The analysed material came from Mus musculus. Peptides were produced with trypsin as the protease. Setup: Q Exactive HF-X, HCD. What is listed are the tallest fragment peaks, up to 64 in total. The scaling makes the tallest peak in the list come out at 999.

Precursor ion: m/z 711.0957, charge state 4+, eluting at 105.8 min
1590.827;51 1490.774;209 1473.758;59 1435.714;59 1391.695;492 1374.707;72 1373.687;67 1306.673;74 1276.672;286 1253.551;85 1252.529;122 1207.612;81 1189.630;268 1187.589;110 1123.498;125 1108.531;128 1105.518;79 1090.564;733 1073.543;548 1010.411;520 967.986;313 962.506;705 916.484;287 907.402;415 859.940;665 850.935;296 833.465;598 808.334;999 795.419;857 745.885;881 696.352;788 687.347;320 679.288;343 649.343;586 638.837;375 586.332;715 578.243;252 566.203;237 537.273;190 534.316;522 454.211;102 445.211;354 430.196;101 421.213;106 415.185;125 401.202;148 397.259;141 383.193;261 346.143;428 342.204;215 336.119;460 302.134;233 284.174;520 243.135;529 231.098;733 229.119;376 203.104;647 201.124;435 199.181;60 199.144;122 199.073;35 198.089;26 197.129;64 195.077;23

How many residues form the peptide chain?
It contains 25 residues.

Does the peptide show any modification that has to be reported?
No.

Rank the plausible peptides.
TEYGDLEVCIEVVDSVQEAIDHIHK
How sure: 0.99

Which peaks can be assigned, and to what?
808.334,b7
745.885,y13++
795.419,y14++
696.352,y12++
231.098,b2
1090.564,y9
962.506,y8
859.940,y15++
203.104,a2
833.465,y7
649.343,y5
1073.543,y9-NH3
243.135,LE internal
534.316,y4
284.174,y2
1010.411,b9
1391.695,y12
336.119,YGD internal
201.124,DL-CO internal
346.143,CIE internal
907.402,b8
229.119,DL internal
638.837,y11++
445.211,LEVC internal
679.288,b6
687.347,y12-H2O++
967.986,y17++
850.935,y15-H2O++
916.484,y16++
1276.672,y11
1189.630,y10
566.203,b5
302.134,VDS internal
342.204,LEV internal
1490.774,y13
537.273,y9-NH3++
401.202,VVDS internal
397.259,y3
415.185,GDLE internal
1123.498,b10
199.144,VV internal
1252.529,b11
1187.589,y21-NH3++
430.196,DSVQ internal
1373.687,y12-H2O

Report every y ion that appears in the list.
y2, y3, y4, y5, y7, y8, y9, y10, y11, y12, y13, y14, y15, y16 and y17.

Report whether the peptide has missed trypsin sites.
The peptide contains none.